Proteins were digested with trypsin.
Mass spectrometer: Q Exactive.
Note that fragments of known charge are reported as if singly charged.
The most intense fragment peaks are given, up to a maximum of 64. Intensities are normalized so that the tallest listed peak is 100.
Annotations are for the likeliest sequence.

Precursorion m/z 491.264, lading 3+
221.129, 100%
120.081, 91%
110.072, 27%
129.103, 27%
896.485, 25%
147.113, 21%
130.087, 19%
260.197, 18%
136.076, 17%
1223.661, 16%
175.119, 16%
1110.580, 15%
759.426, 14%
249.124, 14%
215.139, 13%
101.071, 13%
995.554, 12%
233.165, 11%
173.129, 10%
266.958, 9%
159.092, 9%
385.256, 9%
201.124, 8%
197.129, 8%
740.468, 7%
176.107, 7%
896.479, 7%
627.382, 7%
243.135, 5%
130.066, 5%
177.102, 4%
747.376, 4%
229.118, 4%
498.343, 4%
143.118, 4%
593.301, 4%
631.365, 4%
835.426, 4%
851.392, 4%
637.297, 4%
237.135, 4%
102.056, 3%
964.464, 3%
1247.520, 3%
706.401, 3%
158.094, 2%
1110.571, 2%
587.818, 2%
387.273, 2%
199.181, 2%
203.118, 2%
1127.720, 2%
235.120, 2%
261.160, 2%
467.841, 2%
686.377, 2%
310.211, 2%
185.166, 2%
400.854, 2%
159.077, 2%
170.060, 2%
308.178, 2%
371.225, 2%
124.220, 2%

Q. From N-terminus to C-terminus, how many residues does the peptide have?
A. Residues: 12.

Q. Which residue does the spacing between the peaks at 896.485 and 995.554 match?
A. The separation is 99.069, consistent with valine (V) at residue mass 99.068.

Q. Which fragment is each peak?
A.
y1 +K 147.113
y2 +L 260.197
y5 +LEE 631.365
y6 +Q 759.426
y7 +H 896.485
y8 +V 995.554
y9 +D 1110.580
y10 +I 1223.661
b2 +TF 249.124
y1-18 129.103
y1-17 130.087
a2 221.129
int. ID-28 201.124
int. LE-28 215.139
int. ID 229.118
int. FI-28 233.165
int. VH 237.135
int. LE 243.135
int. FI 261.160
Q immonium 101.071
E immonium 102.056
H immonium 110.072
F immonium 120.081

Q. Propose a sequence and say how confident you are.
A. {"TFIDVHQLEELK": "99%"}